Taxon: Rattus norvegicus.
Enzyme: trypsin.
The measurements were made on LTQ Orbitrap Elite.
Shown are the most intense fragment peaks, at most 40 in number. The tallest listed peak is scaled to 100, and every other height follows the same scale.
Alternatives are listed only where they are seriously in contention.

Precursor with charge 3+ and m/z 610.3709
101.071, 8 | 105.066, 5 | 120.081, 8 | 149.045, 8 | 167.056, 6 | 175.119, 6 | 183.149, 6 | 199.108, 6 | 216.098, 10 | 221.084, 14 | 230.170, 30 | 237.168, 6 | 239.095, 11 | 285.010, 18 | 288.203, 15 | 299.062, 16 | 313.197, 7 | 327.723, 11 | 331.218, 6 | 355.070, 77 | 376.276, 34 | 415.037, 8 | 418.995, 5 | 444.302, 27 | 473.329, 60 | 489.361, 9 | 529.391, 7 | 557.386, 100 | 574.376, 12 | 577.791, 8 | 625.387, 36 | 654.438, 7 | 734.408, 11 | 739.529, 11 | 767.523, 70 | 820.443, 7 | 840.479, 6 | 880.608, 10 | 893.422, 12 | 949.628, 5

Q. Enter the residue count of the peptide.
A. Residue count: 12.

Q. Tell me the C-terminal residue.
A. K, that is, lysine.

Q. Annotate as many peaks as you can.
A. y(1) +K[+229.1629] at 376.276 | y(2) +P at 473.329 | y(2) 2+ at 237.168 | y(3) +T at 574.376 | y(4) +C[+57.0215] at 734.408 | b(1) +[+229.1629]-T at 331.218 | b(2) +I at 444.302 | b(3) +I at 557.386 | b(4) +P at 654.438 | b(5) +L at 767.523 | b(6) +I at 880.608 | b(7)-H2O at 949.628 | a(3) at 529.391 | a(5) at 739.529 | internal TP at 199.108 | internal SQ at 216.098 | immonium Q at 101.071 | cleaved tag at 230.170

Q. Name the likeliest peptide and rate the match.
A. [+229.1629]-TIIPLISQC[+57.0215]TPK[+229.1629]
Assignment confidence: almost certain

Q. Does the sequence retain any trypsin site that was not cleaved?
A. No missed cleavages.

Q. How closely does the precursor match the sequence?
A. theoretical_mz=610.3705; error=+0.6 ppm.